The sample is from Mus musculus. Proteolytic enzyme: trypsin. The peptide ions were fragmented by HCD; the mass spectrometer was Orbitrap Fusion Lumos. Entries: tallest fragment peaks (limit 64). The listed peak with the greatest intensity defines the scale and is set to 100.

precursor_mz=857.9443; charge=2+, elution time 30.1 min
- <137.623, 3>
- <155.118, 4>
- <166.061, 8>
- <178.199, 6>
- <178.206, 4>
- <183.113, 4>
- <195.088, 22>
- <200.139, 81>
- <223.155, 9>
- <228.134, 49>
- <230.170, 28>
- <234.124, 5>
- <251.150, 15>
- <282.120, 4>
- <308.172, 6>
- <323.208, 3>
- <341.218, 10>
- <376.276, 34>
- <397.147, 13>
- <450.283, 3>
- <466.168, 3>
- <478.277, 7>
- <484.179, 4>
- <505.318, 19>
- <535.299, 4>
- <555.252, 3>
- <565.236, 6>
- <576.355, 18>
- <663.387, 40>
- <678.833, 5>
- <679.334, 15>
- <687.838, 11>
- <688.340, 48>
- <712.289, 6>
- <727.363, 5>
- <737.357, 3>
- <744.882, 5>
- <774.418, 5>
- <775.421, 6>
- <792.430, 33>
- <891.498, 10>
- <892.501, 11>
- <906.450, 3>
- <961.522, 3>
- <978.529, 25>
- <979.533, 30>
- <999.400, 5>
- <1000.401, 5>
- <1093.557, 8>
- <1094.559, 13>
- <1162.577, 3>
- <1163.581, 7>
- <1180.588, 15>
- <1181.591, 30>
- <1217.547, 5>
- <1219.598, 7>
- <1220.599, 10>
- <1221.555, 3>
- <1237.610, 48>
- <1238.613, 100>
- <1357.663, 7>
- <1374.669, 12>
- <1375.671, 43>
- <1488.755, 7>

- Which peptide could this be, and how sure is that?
  NIIHGSDSVESAEK[+229.1629]
P(correct): 99%

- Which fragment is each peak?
  195.088 internal HG, 200.139 a2, 223.155 internal IH-CO, 228.134 b2, 230.170 cleaved tag, 251.150 internal IH, 282.120 internal HGS, 308.172 internal IHG, 323.208 b3-H2O, 341.218 b3, 376.276 y1, 397.147 internal HGSD, 450.283 a4, 478.277 b4, 505.318 y2, 535.299 b5, 576.355 y3, 663.387 y4, 678.833 y11-H2O++, 687.838 y11++, 737.357 b7, 774.418 y5-H2O, 792.430 y5, 891.498 y6, 892.501 y6 iso1, 978.529 y7, 979.533 y7 iso1, 1093.557 y8, 1162.577 y9-H2O, 1180.588 y9, 1219.598 y10-H2O, 1220.599 y10-H2O iso1, 1237.610 y10, 1374.669 y11

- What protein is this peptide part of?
  Nucleoside diphosphate kinase B (Nme2, Q01768), residues 115 to 128 (other genes whose proteins hold it: 1).

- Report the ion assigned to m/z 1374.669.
  The peak at m/z 1374.669 belongs to y11, i.e. the last 11 residues (HGSDSVESAEK), charge 1+.